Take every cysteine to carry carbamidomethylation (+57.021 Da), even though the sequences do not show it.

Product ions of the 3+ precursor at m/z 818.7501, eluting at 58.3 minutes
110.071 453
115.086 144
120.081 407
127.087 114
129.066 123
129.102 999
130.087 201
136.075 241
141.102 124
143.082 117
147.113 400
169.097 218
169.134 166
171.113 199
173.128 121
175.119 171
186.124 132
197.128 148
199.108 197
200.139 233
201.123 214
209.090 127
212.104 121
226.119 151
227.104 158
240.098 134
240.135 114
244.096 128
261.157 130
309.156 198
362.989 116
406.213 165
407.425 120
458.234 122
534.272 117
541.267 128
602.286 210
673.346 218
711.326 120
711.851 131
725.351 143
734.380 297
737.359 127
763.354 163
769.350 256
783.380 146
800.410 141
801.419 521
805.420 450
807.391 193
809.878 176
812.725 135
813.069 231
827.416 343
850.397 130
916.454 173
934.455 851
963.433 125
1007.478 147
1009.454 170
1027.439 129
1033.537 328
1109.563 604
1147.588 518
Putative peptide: AKPVFEEPPNPTNVEASLQQMK
Reliability: near certain
Modified residues: none
Calculated monoisotopic mass: 2453.2261 Da
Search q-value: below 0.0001
Source protein: Tropomodulin-2 (Tmod2, Q9JKK7)
Position in protein: 172-193
Measured neutral mass: 2453.228 Da
Peak identities:
110.071 453 unknown
115.086 144 unknown
120.081 407 imm(F)
127.087 114 unknown
129.066 123 unknown
129.102 999 y1-18
130.087 201 y1-17
136.075 241 unknown
141.102 124 unknown
143.082 117 unknown
147.113 400 y1
169.097 218 unknown
169.134 166 int. PV-28
171.113 199 int. PT-28
173.128 121 int. SL-28
175.119 171 unknown
186.124 132 unknown
197.128 148 int. PV
199.108 197 int. PT
200.139 233 b2
201.123 214 int. SL
209.090 127 int. EP-18
212.104 121 int. PN
226.119 151 unknown
227.104 158 int. EP
240.098 134 unknown
240.135 114 unknown
244.096 128 unknown
261.157 130 unknown
309.156 198 int. PPN
362.989 116 unknown
406.213 165 y3
407.425 120 unknown
458.234 122 unknown
534.272 117 y4
541.267 128 int. PTNVE
602.286 210 int. PVFEE
673.346 218 y12^2
711.326 120 unknown
711.851 131 unknown
725.351 143 unknown
734.380 297 y6
737.359 127 unknown
763.354 163 unknown
769.350 256 unknown
783.380 146 unknown
800.410 141 unknown
801.419 521 b7
805.420 450 y7
807.391 193 unknown
809.878 176 unknown
812.725 135 unknown
813.069 231 parent-17^3
827.416 343 y15^2
850.397 130 unknown
916.454 173 y8-18
934.455 851 y8
963.433 125 unknown
1007.478 147 unknown
1009.454 170 unknown
1027.439 129 unknown
1033.537 328 y9
1109.563 604 b10
1147.588 518 y10

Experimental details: Species in the dataset: Homo sapiens and Mus musculus. Recorded for this sample: strain: C57BL/6; material: cerebellum; genotype: wild type; extract: whole tissue lysate (8 M urea); method: Orbitrap Exploris 480. The protease here was trypsin. The fragmentation method was HCD.